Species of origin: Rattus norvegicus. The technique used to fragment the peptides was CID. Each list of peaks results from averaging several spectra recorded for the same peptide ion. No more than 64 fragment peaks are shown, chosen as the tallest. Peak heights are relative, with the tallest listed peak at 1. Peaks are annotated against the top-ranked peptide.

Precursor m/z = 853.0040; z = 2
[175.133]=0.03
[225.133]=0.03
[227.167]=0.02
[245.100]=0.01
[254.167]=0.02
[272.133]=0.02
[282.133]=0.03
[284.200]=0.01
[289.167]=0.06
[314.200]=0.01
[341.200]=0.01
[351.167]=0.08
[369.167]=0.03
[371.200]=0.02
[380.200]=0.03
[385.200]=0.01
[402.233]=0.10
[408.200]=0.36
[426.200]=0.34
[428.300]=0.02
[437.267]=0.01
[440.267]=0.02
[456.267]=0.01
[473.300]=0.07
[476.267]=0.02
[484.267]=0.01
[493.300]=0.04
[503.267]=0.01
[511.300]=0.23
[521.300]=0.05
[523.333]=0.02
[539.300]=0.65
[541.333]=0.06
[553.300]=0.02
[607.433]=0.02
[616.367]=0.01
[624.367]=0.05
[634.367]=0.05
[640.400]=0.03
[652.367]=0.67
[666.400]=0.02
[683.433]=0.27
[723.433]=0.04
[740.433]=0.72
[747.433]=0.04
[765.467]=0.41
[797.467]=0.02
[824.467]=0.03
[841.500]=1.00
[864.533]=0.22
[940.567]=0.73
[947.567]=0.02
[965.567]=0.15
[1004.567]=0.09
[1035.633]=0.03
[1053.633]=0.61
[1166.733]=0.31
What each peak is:
  225.133 b2
  272.133 y2-NH3
  284.200 internal GLL
  289.167 y2
  351.167 b4-H2O
  369.167 b4
  402.233 y3
  408.200 b5-H2O
  426.200 b5
  456.267 y4-NH3
  473.300 y4
  539.300 b6
  624.367 a7
  634.367 b7-H2O
  640.400 y12 2+
  652.367 b7
  666.400 y6-NH3
  683.433 y6
  723.433 y7-NH3
  740.433 y7
  747.433 b8-H2O
  765.467 b8
  797.467 y16 2+
  824.467 y8-NH3
  841.500 y8
  864.533 b9
  940.567 y9
  947.567 b10-H2O
  965.567 b10
  1004.567 b11-H2O
  1035.633 y10-H2O
  1053.633 y10
  1166.733 y11
Possible peptides:
* Q(pyro)LGSGLLLVTGPLALNR (confident, 99%)
Chemical formula: C77H133N21O22
Calculated mass: 1703.9934 Da
Matched intensity: 91%
Cleavages seen: 13 of 16
Order not shown by the fragments: G3-S4, P12-L13, N16-R17